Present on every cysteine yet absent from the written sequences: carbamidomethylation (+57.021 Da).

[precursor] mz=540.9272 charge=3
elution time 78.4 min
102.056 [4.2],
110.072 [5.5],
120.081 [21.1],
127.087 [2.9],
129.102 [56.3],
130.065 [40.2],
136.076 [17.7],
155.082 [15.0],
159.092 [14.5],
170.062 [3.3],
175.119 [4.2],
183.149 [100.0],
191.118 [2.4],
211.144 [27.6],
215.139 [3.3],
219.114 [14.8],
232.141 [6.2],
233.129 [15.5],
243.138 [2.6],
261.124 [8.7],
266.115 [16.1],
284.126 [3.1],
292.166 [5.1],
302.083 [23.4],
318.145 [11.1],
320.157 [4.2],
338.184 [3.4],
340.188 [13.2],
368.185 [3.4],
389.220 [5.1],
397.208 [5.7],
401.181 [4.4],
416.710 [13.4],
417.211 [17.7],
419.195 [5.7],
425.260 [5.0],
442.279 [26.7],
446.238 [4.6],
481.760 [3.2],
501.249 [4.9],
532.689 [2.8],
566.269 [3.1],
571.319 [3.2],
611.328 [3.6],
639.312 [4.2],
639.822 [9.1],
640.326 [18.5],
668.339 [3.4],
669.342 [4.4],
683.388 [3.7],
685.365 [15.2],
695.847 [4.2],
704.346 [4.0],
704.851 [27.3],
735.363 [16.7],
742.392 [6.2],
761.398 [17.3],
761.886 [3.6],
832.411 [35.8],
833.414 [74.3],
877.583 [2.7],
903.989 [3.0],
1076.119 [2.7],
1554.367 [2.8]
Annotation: [(175.119, "y1 +R"), (232.141, "y2 +G"), (442.279, "y4 +PL"), (571.319, "y5 +E"), (685.365, "y6 +N"), (219.114, "b2 +FA"), (668.339, "y6-NH3"), (191.118, "a2"), (102.056, "immonium E"), (120.081, "immonium F"), (159.092, "immonium W")]
Call: FAVSEDTWNEPLGR [high, 90%]
PTMs: none
Chemical formula: C72H105N19O24
Bonds covered: 6 of 13
Precursor neutral mass: 1619.760 Da
Stretches of unproven order: F1-A2, V3-W8, P11-L12

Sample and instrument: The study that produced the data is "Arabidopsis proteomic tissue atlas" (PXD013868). Species of origin: Arabidopsis thaliana. Peptides were generated by digestion with trypsin. Instrument = Q Exactive HF; fragmentation = HCD.